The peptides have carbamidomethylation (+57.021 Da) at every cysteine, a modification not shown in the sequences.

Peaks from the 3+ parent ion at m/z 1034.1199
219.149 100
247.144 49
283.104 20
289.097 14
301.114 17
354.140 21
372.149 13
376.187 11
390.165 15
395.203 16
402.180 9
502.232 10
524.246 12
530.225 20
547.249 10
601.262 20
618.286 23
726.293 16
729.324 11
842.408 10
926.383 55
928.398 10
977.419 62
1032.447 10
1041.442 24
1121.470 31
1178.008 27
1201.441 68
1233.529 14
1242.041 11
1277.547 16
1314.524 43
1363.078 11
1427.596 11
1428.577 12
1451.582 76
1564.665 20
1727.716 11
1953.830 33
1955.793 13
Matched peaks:
  395.203 y3 +YGR
  524.246 y4 +E
  926.383 y8
  1201.441 y10 +CD
  1314.524 y11 +I
  1451.582 y12 +H
  726.293 y12^2
  1564.665 y13 +I
  1727.716 y14 +Y
  1953.830 y16 +PE
  977.419 y16^2
  1041.442 y17^2 +Q
  1121.470 y18^2 +C
  1178.008 y19^2 +L
  1242.041 y20^2 +Q
  1277.547 y21^2 +A
  1363.078 y23^2 +GN
  1427.596 y24^2 +E
  247.144 b2 +FV
  376.187 b3 +E
  547.249 b5 +GN
  618.286 b6 +A
  1032.447 y17-18^2
  1233.529 y20-17^2
  530.225 b5-17
  601.262 b6-17
  729.324 b7-17
  842.408 b8-17
  219.149 a2
  283.104 internal EGN-18
  289.097 internal CQ
  301.114 internal EGN
  372.149 internal EGNA
  390.165 internal PEY
  402.180 internal QLC
Suggested sequence: FVEGNAQLCQPEYIHICDGSEEEYGR
Assignment confidence: 0.99
Alternatives: none found
PTMs: only the fixed ones
Monoisotopic mass: 3099.3339 Da
Mass error: +1.3 ppm
Explained intensity: 93%
Bond coverage: 16 of 25
Precursor neutral mass: 3099.338 Da
Stretches of unproven order: F1-V2, G4-N5, P11-E12, C17-D18, G19-E22, Y24-R26

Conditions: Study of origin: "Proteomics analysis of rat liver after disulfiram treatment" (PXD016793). In terms of species, the sample is from Rattus norvegicus. Cleavage enzyme: trypsin. Which instrument and fragmentation? Q Exactive and HCD.